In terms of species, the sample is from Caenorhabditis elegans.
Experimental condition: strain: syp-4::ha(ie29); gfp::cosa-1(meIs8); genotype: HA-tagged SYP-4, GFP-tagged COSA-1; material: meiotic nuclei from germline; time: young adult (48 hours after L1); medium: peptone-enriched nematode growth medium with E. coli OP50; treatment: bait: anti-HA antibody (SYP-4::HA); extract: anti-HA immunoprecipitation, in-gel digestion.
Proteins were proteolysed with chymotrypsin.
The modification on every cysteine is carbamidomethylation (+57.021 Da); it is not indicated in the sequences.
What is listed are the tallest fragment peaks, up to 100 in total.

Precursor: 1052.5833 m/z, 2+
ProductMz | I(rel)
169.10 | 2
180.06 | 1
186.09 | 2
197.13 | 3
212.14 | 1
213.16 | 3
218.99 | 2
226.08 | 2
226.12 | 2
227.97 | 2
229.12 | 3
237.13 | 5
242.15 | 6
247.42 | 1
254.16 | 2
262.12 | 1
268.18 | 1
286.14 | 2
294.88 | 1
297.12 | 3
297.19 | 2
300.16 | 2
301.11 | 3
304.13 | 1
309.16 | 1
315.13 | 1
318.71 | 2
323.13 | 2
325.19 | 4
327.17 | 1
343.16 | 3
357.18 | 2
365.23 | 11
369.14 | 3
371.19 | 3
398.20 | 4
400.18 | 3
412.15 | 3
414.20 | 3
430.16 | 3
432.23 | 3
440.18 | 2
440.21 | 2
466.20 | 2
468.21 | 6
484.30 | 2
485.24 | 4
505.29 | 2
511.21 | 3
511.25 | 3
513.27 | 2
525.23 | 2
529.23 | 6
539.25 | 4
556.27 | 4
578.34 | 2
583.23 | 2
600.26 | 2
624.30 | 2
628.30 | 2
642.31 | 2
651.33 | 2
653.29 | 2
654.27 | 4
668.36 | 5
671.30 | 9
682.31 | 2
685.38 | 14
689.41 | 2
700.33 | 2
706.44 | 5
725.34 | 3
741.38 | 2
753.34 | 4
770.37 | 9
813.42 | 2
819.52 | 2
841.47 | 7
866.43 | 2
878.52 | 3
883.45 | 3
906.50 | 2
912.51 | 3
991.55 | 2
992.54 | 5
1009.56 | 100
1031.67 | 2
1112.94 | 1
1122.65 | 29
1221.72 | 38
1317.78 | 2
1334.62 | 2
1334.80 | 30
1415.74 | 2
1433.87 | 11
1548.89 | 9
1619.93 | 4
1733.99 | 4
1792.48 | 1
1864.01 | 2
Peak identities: 304.13 (y3), 432.23 (y4), 685.38 (y6), 841.47 (y8), 912.51 (y9), 1009.56 (y10), 505.29 (y10^2+), 1122.65 (y11), 1221.72 (y12), 1334.80 (y13), 1433.87 (y14), 1548.89 (y15), 1619.93 (y16), 1733.99 (y17), 242.15 (b3), 371.19 (b4), 485.24 (b5), 556.27 (b6), 671.30 (b7), 770.37 (b8), 883.45 (b9), 668.36 (y6-NH3), 992.54 (y10-NH3), 1317.78 (y13-NH3), 468.21 (b5-NH3), 539.25 (b6-NH3), 653.29 (b7-H2O), 654.27 (b7-NH3), 753.34 (b8-NH3), 866.43 (b9-NH3), 169.10 (internal PA), 186.09 (internal NA), 197.13 (internal VP), 213.16 (internal VI), 226.12 (internal PAG), 229.12 (internal VE), 254.16 (internal PR), 286.14 (internal ADV), 297.12 (internal ENA-H2O), 300.16 (internal AVE), 301.11 (internal NAD), 315.13 (internal ENA), 325.19 (internal PAGV), 343.16 (internal VEN), 400.18 (internal NADV), 414.20 (internal AVEN), 430.16 (internal ENAD), 578.34 (internal PAGVPR)
Call: AAVENADVIVIPAGVPRKPGM
Assignment confidence: very high
Modified residues: none
Molecular formula: C93H158N26O27S
Calculated monoisotopic mass: 2103.1510 Da
Precursor mass error: +0.5 ppm
Share of listed intensity explained: 76%
Bond coverage: 14 of 20
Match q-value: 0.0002
Organism: Caenorhabditis elegans
Termini: one end was not made by the enzyme